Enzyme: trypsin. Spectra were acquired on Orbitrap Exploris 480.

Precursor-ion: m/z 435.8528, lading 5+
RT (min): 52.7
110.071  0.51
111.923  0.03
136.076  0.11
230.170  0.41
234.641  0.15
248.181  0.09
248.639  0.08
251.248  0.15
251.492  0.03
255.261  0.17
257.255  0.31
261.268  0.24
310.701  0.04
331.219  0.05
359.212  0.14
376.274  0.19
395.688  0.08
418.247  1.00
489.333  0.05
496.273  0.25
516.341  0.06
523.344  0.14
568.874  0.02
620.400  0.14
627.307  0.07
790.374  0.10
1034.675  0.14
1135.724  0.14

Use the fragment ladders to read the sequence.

The precursor appears at m/z 435.8528 with charge 5+; its neutral mass is 2174.228 Da.

y ladder, read from the C-terminal end, beginning with water plus a proton (19.018):
y1 376.274: +357.256 = K(+229.16)
y2 523.344: +147.070 = F
y3 620.400: +97.056 = P
y5 1034.675: +414.275 = a gap that may be G + K(+229.16) (this step gives no order)
y6 1135.724: +101.049 = T
Going from the last y ion to the whole peptide (MH+): 1039.51 = an unread stretch

The b ions, taken from the N-terminus, build up from a proton (1.007):
b1 359.212: +358.205 = E with the terminal +229.16
b2 496.273: +137.061 = H
b3 627.307: +131.034 = M
b4 790.374: +163.067 = Y

Between the cleavages of b 790.374 and y 1135.724, by the precursor mass: 250.14 = a gap that may be H + L/I (this step gives no order)

Result: [TMT6plex]-EHMY{250.14}T{414.275}PFK[TMT6plex], incomplete where a mass is shown.

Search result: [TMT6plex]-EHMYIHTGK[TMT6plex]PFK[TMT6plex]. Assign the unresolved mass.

250.14: IH, 250.143 by calculation
414.275: GK[TMT6plex], 414.279 by calculation
Peptide mass: 2174.228 Da (calculated).

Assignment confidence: confident, 99%
Labelled peaks: immonium H (110.071) | immonium Y (136.076) | tag ion (230.170) | b2 2+ (248.639) | y3 2+ (310.701) | a1 (331.219) | b1 (359.212) | y1 (376.274) | b4 2+ (395.688) | y4 2+ (489.333) | b2 (496.273) | y2 (523.344) | y3 (620.400) | b3 (627.307) | b4 (790.374) | y5 (1034.675) | y6 (1135.724)